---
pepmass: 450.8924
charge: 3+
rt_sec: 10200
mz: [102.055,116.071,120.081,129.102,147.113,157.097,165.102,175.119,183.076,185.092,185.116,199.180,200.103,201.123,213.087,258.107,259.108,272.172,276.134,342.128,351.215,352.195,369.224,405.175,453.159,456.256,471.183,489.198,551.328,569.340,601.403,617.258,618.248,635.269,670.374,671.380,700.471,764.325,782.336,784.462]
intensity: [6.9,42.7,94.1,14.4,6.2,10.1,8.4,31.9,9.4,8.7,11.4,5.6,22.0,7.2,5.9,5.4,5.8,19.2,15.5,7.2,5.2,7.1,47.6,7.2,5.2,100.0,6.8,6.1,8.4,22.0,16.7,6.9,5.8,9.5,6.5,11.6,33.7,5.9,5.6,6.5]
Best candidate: FQETEFLSPPR
Estimated probability: 99%
Close rivals: -
Molecular formula: C62H91N15O19
Theoretical neutral mass: 1349.6616 Da
Share of listed intensity explained: 68%
Protein: Lamina-associated polypeptide 2, isoform alpha (TMPO, P42166)
Observed mass: 1349.655 Da
Stretches of unproven order: F1-Q2, T4-E5
Assigned peaks: E immonium 102.06 | F immonium 120.08 | internal SP-CO 157.10 | y1 175.12 | internal SP 185.09 | y3++ 185.12 | internal LS 201.12 | internal QE 258.11 | b2-NH3 259.11 | y2 272.17 | b2 276.13 | y3-H2O 351.22 | y3-NH3 352.20 | y3 369.22 | b3 405.18 | y4 456.26 | b4-NH3 489.20 | y5-H2O 551.33 | y5 569.34 | b5-H2O 617.26 | b5 635.27 | b6-H2O 764.33 | b6 782.34

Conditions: The sample under study is from Homo sapiens. Recorded for this sample: material: cell line; strain: PEO4. Enzyme: trypsin. Fragmentation: HCD.